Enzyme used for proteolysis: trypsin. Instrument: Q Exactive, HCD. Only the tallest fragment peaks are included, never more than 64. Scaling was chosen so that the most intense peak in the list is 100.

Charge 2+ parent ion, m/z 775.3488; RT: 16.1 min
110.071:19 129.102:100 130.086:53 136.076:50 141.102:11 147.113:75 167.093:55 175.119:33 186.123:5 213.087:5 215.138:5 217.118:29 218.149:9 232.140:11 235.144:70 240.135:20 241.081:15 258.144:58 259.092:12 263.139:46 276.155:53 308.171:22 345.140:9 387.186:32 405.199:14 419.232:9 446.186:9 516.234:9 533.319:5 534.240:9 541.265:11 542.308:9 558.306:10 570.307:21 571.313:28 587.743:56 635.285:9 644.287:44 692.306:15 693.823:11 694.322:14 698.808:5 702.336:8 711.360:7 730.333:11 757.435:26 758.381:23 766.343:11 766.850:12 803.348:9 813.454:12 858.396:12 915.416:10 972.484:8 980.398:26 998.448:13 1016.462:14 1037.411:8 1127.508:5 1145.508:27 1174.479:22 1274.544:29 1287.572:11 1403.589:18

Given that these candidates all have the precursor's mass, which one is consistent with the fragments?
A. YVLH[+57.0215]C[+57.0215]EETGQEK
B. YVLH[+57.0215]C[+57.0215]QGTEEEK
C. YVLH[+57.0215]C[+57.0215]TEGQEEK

Choose B, YVLH[+57.0215]C[+57.0215]QGTEEEK.

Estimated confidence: 0.90
Annotated peaks:
mz,ion
110.071,Imm-H
129.102,y1-H2O
130.086,y1-NH3
136.076,Imm-Y
147.113,y1
235.144,a2
241.081,internal-EE-H2O
258.144,y2-H2O
259.092,internal-EE
263.139,b2
276.155,y2
308.171,internal-LH[+57.0215]
387.186,y3-H2O
405.199,y3
516.234,y4-H2O
534.240,y4
542.308,a4
570.307,b4
587.743,y9^2
635.285,y5
644.287,y10^2
692.306,y6
693.823,y11^2
694.322,y11^2 iso1
702.336,a5
730.333,b5
766.343,parent-H2O^2
766.850,parent-H2O^2 iso1
803.348,y7-NH3
858.396,b6
915.416,b7
980.398,y8
998.448,b8-H2O
1016.462,b8
1145.508,b9
1174.479,y9
1274.544,b10
1287.572,y10
1403.589,b11